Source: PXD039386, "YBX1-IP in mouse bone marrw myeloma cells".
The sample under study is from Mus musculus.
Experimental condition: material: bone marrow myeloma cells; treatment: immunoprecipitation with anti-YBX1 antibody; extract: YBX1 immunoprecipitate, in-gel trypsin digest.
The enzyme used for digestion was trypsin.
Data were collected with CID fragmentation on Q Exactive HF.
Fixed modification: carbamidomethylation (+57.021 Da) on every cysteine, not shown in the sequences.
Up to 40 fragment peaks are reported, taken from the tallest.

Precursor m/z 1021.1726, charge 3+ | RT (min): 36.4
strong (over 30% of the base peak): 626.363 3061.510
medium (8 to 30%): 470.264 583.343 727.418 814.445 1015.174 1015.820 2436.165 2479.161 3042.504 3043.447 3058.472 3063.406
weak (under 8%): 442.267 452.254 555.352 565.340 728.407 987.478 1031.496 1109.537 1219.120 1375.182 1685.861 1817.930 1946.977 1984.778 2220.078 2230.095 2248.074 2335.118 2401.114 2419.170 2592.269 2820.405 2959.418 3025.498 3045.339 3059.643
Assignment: ELAGVLPQVHGSWESLNEDWSTPPASVR - probable
Mods: none | Monoisotopic mass: 3060.4941 Da | Mass error: +0.6 ppm | Matched intensity: 73% | Organism: Mus musculus | Neutral mass: 3060.496 Da | Order not fixed by the main ion series: E1-V5, P7-N17, P23-R28
Fragment ions:
3061.510 → p
626.363 → y6
2479.161 → y22
814.445 → y8
470.264 → b5
583.343 → b6
2436.165 → b22
1015.174 → p-18(3+)
727.418 → y7
2592.269 → y23
2335.118 → b21
2248.074 → b20
2230.095 → b20-18
1817.930 → b17
2220.078 → a20
565.340 → b6-18
1031.496 → b19(2+)
1946.977 → b18
452.254 → b5-18
1685.861 → b16-18
442.267 → a5
555.352 → a6